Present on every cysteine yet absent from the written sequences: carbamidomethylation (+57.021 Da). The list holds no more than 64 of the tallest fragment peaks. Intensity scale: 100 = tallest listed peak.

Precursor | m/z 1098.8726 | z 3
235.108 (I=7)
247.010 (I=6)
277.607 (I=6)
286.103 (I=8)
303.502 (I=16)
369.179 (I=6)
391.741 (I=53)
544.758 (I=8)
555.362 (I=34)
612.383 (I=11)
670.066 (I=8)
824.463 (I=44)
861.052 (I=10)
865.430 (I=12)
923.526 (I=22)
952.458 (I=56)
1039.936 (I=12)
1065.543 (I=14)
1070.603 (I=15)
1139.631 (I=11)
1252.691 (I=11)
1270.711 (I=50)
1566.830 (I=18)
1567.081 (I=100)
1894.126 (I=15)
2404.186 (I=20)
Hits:
- RVTVVGPDVFSIGDTSDFSSYISGGMCTLVK, strong, 90%
Modified residues: only the fixed ones
Explained intensity: 49%
Backbone bonds with an ion: 9 of 30
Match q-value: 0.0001
Protein's organism: Schistosoma mansoni
Observed mass: 3293.596 Da
Peak annotations:
- y8+, 865.430
- y9+, 952.458
- y10+, 1065.543
- b5+, 555.362
- b6+, 612.383
- b8+, 824.463
- b9+, 923.526
- b10+, 1070.603
- b12+, 1270.711
- b11-H2O+, 1139.631
- internal-FS, 235.108
- internal-VGPD, 369.179

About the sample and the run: organism=Schistosoma mansoni. The sample: material: esophageal fragment; time: adult, 45 days after mouse infection. enzyme=trypsin.